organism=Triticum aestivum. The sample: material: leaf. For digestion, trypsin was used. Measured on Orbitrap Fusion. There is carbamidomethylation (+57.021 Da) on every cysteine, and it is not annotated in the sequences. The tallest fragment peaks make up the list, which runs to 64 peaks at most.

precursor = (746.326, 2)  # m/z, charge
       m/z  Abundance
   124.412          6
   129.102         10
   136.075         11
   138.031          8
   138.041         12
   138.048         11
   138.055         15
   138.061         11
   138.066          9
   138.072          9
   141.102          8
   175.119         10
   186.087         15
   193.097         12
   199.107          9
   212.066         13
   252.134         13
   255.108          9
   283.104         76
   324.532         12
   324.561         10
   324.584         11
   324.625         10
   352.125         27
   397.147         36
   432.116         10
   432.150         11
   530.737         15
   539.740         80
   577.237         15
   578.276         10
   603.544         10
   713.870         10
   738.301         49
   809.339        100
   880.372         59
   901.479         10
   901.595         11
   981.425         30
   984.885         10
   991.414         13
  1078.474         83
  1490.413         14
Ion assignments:
y1: 175.119
y5: 578.276
y6: 738.301
y7: 809.339
y8: 880.372
y9: 981.425
y10: 1078.474
y10^2: 539.740
y10-H2O^2: 530.737
b3-NH3: 212.066
b4-NH3: 283.104
b5-NH3: 397.147
int AN: 186.087
int PT: 199.107
Proposed peptide: GNGANPTAACCSGVR
Assignment confidence: 99%
Calculated mass: 1490.6354 Da | Bonds covered: 7 of 14 | Precursor neutral mass: 1490.637 Da | Order not shown by the fragments: G1-N5, C11-V14